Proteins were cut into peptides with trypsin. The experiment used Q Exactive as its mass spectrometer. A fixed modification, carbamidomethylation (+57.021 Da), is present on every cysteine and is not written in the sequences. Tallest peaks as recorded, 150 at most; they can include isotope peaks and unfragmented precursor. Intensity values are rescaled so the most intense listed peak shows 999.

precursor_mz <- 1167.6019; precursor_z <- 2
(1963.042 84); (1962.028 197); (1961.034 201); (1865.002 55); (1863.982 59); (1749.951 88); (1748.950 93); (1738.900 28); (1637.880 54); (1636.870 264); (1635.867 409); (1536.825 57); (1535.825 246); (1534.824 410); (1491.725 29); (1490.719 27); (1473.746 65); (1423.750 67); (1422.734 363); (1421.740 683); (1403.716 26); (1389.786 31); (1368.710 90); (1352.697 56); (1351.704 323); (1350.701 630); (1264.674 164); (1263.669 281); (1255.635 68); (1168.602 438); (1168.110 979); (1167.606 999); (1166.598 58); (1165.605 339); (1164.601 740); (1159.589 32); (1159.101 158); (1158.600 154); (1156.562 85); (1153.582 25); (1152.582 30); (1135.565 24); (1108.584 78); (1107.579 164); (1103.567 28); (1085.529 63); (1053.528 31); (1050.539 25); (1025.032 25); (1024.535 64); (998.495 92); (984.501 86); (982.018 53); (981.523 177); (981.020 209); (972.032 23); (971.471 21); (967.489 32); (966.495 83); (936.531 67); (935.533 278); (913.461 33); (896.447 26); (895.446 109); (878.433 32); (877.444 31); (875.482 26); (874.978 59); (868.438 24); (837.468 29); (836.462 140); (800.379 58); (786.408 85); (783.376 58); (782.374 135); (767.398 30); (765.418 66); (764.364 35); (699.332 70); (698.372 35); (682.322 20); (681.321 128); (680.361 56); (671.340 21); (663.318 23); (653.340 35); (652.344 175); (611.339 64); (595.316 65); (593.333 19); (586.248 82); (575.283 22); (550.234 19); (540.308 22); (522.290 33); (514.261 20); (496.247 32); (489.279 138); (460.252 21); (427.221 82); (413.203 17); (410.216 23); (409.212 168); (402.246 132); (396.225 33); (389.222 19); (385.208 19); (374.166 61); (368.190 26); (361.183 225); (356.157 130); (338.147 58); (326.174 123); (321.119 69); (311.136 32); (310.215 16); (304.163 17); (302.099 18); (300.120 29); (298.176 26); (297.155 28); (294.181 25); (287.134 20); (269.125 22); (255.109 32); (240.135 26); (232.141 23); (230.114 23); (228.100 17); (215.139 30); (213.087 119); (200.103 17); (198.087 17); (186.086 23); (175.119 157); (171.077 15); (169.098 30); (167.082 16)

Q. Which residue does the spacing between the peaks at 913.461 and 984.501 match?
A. The spacing of 71.040 matches alanine (A), whose residue mass is 71.037.

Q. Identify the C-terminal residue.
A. R, arginine.

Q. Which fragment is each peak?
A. y1 +R at 175.119, y2 +E at 304.163, y3 +G at 361.183, y4 +K at 489.279, y5 +Y at 652.344, y6 +L at 765.418, y7 +A at 836.462, y8 +V at 935.533, y10 +GD at 1107.579, y11 +G at 1164.601, y12 +V at 1263.669, y13 +S at 1350.701, y14 +A at 1421.740, y15 +L at 1534.824, y16 +T at 1635.867, y17 +L at 1748.950, y17²⁺ at 874.978, y18 +D at 1863.982, y19 +P at 1961.034, y19²⁺ at 981.020, y20²⁺ +S at 1024.535, y22²⁺ +GT at 1103.567, b3 +AGG at 186.086, b4 +T at 287.134, b5 +S at 374.166, b7 +PD at 586.248, b8 +L at 699.332, b9 +T at 800.379, b10 +L at 913.461, b11 +A at 984.501, y14-H2O at 1403.716, b4-H2O at 269.125, b5-H2O at 356.157, b8-H2O at 681.321, b9-H2O at 782.374, b10-H2O at 895.446, b11-H2O at 966.495, b12-H2O at 1053.528, b13-H2O at 1152.582, a8 at 671.340, p-H2O²⁺ at 1158.600, p²⁺ at 1167.606, int PD at 213.087, int LT at 215.139, int SPD at 300.120, int SPDL at 413.203, int PDLT at 427.221, int PDLTLA at 611.339, b8-H2O+i at 682.322, b9-H2O+i at 783.376, y7+i at 837.468, y17²⁺+i at 875.482, b10-H2O+i at 896.447, y8+i at 936.531, y19²⁺+i at 981.523, y19²⁺+2i at 982.018, y20²⁺+i at 1025.032, y10+i at 1108.584, b13-H2O+i at 1153.582, p-H2O²⁺+i at 1159.101, y11+i at 1165.605, y11+2i at 1166.598, p²⁺+i at 1168.110, p²⁺+2i at 1168.602, y12+i at 1264.674, y13+i at 1351.704, y13+2i at 1352.697, y14+i at 1422.734, y14+2i at 1423.750, y15+i at 1535.825, y15+2i at 1536.825, y16+i at 1636.870, y16+2i at 1637.880, y17+i at 1749.951, y19+i at 1962.028, y19+2i at 1963.042

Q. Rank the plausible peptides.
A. AGGTSPDLTLASVGGDVALYKGER 99%

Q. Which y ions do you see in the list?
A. y1, y2, y3, y4, y5, y6, y7, y8, y10, y11, y12, y13, y14, y15, y16, y17, y18, y19, y20 and y22.

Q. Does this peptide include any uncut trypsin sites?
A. 1 in total, after K21.

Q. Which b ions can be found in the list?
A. b3, b4, b5, b7, b8, b9, b10 and b11.

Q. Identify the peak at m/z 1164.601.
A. The annotation at m/z 1164.601 is y11, which stands for the last 11 residues (GGDVALYKGER), charge 1+.